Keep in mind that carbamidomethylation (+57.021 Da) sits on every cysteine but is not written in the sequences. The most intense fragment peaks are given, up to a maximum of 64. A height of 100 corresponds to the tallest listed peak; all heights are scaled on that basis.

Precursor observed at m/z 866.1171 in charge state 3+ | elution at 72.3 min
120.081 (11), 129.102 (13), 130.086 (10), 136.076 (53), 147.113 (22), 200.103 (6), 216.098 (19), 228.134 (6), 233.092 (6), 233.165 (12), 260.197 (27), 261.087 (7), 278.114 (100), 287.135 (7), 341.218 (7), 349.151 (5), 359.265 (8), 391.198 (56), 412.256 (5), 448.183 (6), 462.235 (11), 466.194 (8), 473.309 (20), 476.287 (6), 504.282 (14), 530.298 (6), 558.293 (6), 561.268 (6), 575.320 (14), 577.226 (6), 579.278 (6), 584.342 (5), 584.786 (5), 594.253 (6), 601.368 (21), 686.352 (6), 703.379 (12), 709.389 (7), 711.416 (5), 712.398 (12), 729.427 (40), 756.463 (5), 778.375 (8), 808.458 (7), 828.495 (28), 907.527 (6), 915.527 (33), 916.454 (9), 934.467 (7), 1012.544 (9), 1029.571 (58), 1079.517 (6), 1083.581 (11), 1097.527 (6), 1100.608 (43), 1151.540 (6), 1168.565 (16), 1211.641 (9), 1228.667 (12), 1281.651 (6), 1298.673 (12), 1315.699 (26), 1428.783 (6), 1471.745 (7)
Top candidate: YNILAQSGSYALSQANSVQQNVLK
Certainty: almost certain, 99%
Mods: none; Elemental formula: C113H182N32O38; Matched intensity: 85%; Bond coverage: 20 of 23; Protein match: Flagellin (SMUL_3194, A0AA86AP01); Residues: 467-490; Protein's organism: Sulfurospirillum multivorans; Precursor neutral mass: 2595.329 Da; Order not fixed by the main ion series: Y1-N2, S7-S9
Labelled peaks:
y1	147.113
y2	260.197
y3	359.265
y4	473.309
y5	601.368
y6	729.427
y7	828.495
y8	915.527
y9	1029.571
y10	1100.608
y11	1228.667
y12	1315.699
y13	1428.783
b2	278.114
b3	391.198
b4	504.282
b5	575.320
b6	703.379
b9	934.467
b10	1097.527
b11	1168.565
b12	1281.651
y1-18	129.102
y1-17	130.086
y5-17	584.342
y6-17	712.398
y9-17	1012.544
y10-17	1083.581
y11-17	1211.641
y12-17	1298.673
b2-17	261.087
b5-17	558.293
b6-17	686.352
b9-18	916.454
b10-18	1079.517
b11-17	1151.540
a4	476.287
int. AQ	200.103
int. QS	216.098
int. NI	228.134
int. AQS	287.135
int. NIL	341.218
int. NILA	412.256
Y immonium	136.076

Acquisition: Organisms in this study: Sulfurospirillum multivorans and Sulfurospirillum cavolei NBRC 109482. Recorded for this sample: material: cells; extract: crude extract, short SDS gel cleanup. Proteins were cut into peptides with trypsin. Fragment spectra were generated by HCD and measured on Orbitrap Fusion.